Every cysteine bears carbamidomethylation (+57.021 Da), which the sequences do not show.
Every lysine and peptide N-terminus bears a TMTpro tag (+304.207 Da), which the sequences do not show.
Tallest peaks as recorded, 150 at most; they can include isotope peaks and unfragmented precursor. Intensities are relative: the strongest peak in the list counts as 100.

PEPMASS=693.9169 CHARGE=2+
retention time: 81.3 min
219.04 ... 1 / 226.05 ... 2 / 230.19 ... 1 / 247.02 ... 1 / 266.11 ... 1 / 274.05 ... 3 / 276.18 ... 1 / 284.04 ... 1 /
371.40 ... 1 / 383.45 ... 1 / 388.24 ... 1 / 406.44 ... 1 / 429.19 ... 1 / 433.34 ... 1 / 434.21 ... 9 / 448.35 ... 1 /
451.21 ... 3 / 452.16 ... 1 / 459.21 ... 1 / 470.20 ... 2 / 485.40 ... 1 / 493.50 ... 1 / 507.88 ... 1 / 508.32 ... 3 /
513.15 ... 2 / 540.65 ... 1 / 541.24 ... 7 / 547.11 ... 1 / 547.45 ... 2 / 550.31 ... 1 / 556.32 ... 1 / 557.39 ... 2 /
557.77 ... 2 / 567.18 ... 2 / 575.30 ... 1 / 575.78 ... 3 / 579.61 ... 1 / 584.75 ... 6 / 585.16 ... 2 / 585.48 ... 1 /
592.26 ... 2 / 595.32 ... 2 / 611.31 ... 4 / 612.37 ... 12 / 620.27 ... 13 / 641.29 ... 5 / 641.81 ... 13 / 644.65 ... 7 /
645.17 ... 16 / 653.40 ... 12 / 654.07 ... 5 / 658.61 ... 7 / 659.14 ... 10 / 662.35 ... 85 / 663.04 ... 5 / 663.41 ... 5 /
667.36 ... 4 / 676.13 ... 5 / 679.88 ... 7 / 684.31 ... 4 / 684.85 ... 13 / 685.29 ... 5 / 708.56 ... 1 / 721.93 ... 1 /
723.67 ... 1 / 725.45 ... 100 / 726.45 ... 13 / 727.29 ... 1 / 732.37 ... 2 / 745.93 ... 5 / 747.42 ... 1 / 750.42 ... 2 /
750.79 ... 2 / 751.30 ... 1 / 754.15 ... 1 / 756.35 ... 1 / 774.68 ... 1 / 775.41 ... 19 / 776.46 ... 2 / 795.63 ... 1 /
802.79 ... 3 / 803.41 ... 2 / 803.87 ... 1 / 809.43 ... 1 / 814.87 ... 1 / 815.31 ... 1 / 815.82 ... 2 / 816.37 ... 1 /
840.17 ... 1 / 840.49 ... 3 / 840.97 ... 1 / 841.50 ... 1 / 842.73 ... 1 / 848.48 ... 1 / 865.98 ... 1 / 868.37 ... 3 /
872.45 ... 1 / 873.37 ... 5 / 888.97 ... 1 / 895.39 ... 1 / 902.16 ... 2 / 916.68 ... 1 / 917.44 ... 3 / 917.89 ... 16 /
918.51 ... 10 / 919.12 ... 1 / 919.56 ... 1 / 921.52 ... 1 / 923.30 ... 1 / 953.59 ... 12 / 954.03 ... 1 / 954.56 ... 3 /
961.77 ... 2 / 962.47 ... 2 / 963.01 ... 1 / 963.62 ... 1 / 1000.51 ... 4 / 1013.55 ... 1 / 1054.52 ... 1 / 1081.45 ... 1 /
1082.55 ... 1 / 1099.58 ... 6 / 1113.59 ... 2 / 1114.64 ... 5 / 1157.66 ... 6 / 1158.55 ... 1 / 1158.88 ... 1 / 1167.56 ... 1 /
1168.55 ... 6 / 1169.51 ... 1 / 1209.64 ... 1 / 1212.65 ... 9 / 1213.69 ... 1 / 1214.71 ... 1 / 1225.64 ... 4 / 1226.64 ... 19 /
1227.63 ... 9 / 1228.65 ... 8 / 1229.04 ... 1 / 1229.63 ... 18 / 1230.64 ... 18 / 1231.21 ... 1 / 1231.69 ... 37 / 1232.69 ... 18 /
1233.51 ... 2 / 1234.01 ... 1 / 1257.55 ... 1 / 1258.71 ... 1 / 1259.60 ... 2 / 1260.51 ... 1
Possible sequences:
- ELDLPQVLR 0.99
Mods: only the fixed ones
Calculated mass: 1385.8203 Da
Error: -0.8 ppm
Explained intensity: 39%
Cleavages seen: 7 of 8
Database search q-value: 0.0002
Neutral mass: 1385.819 Da
Annotation:
m/z 434.21: b1
m/z 547.45: b2
m/z 612.37: y5
m/z 662.35: b3
m/z 684.85: prec-18^2+
m/z 725.45: y6
m/z 726.45: y6 13C
m/z 775.41: b4
m/z 776.46: b4 13C
m/z 840.49: y7
m/z 953.59: y8
m/z 1000.51: b6
m/z 1099.58: b7
m/z 1212.65: b8
m/z 1213.69: b8 13C

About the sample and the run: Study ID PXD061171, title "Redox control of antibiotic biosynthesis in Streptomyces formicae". The sample material stems from Streptomyces formicae. Sample conditions: material: whole-cell biomass; medium: SFM agar; time: 5 days growth. The protease used was trypsin. Tandem mass spectra were obtained on Orbitrap Eclipse by means of CID fragmentation. Fragment masses are of low resolution, good to about 0.5 m/z.